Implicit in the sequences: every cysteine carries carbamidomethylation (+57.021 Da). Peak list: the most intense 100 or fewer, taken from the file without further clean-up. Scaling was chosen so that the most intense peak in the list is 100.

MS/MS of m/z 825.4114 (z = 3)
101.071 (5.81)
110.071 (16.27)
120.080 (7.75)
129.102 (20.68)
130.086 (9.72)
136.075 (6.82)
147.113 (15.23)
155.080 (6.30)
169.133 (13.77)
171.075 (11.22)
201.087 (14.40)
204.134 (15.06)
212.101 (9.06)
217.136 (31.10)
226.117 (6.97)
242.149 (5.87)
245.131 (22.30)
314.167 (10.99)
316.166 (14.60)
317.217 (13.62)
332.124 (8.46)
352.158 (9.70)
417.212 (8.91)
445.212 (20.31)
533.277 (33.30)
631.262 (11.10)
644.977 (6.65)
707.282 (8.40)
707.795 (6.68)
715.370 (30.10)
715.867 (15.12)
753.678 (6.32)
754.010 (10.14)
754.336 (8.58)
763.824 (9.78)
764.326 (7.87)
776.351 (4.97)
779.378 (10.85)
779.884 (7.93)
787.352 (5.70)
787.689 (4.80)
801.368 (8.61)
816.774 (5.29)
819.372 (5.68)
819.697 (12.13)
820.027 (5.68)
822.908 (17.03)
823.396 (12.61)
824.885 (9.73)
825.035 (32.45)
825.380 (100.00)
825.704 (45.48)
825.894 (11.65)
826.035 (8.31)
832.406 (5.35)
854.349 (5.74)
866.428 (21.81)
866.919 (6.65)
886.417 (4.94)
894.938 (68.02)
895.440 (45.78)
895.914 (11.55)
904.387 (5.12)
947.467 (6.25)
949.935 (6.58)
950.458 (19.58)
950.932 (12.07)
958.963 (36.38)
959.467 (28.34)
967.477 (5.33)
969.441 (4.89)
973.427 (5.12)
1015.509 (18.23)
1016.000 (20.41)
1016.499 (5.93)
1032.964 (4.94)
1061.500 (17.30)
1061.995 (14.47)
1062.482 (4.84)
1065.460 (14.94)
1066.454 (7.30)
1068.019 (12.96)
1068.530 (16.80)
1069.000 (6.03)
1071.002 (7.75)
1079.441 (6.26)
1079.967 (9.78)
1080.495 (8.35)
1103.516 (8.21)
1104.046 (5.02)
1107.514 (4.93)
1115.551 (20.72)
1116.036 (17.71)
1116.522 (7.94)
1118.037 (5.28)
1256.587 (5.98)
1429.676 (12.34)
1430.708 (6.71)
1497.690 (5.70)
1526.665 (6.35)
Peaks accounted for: y_1 +K = 147.11, y_5 = 533.28, y_13(2+) = 715.37, y_16(2+) +SGA = 822.91, y_17(2+) +S = 866.43, y_18(2+) +G = 894.94, y_19(2+) +Q = 958.96, y_20(2+) +L = 1015.51, y_22(2+) +AE = 1115.55, b_2 +IM = 245.13, b_3 +A = 316.17, b_4 +E = 445.21, y_1-H2O = 129.10, y_1-NH3 = 130.09, y_18-NH3(2+) = 886.42, y_19-NH3(2+) = 950.46, a_2 = 217.14, a_4 = 417.21, internal-GAP = 226.12, internal-AEL = 314.17, internal-MAE = 332.12, imm Q = 101.07, y_13(2+) iso1 = 715.87, y_18(2+) iso1 = 895.44, y_19(2+) iso1 = 959.47
Best hit: IMAELQGSSGAPQTSRMPVPMSAK
Probability: 99%
Theoretical neutral mass: 2473.2127 Da; Matched intensity: 40%; Order taken from the database: I1-M2, S9-A11, P12-V19, P20-A23

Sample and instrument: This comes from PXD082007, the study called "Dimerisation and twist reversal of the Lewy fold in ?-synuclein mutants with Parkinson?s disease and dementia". The origin of the sample is Homo sapiens. Proteins were digested with trypsin. Acquired with HCD fragmentation.